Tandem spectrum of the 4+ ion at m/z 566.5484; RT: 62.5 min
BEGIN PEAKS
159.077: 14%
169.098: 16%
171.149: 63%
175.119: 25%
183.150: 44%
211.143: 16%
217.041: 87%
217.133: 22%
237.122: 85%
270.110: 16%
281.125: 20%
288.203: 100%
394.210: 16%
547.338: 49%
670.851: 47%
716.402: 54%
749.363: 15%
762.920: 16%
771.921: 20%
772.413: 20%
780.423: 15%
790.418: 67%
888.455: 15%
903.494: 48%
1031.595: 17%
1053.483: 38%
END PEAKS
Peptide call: GDGPITYQGTEIKINEPFKR
Estimated probability: 90%
PTMs: none
Elemental formula: C101H159N27O32
Monoisotopic mass: 2262.1644 Da
Precursor mass error: +0.0 ppm
Matched intensity: 37%
Bonds covered: 7 of 19
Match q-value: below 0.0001
Protein match: Lysine--tRNA ligase (lysS, Q8DUW8)
Protein positions: 301-320
Organism: Streptococcus mutans
Precursor neutral mass: 2262.164 Da
Order not fixed by the main ion series: G1-Y7, G9-I12, N15-E16, P17-K19
Marked peaks: 175.119 y1; 217.133 y3-NH3++; 270.110 internal DGP; 547.338 y4; 716.402 y12++; 771.921 y13-NH3++; 772.413 y6-H2O; 780.423 y13++; 790.418 y6; 903.494 y7; 1031.595 y8

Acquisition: Sample species: Streptococcus mutans serotype C. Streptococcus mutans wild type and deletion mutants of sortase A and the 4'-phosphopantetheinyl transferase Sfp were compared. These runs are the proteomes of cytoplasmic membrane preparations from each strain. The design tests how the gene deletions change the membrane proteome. Experimental condition: material: cytoplasmic membrane; medium: Terleckyj defined medium; genotype: srtA deletion. Digestion: trypsin. The measurements were made on Q Exactive HF.